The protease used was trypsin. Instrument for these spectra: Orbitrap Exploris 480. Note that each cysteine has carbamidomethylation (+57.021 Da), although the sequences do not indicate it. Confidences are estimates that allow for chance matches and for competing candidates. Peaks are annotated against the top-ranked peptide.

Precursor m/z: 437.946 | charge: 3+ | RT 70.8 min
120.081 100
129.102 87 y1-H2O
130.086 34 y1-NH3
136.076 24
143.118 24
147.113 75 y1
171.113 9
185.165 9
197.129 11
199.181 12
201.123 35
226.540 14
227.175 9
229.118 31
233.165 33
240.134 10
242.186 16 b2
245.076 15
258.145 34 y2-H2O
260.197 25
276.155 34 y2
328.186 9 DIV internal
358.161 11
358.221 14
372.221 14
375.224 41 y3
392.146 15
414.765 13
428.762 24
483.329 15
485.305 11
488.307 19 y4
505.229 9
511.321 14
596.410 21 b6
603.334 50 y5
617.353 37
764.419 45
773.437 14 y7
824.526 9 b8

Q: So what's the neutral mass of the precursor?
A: Neutral mass: 1310.816 Da; formula: (m/z − 1.00728) × 3.

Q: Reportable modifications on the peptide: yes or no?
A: Negative.

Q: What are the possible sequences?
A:
1. IKILAGLDIVEK	near certain, 99%

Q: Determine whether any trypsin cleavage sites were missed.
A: 1, C-terminal to K2.

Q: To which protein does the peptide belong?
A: Type II secretory pathway, ATPase PulE/Tfp pilus assembly pathway, ATPase PilB (Ferpe_0377, H9UAH4), residues 231 to 242.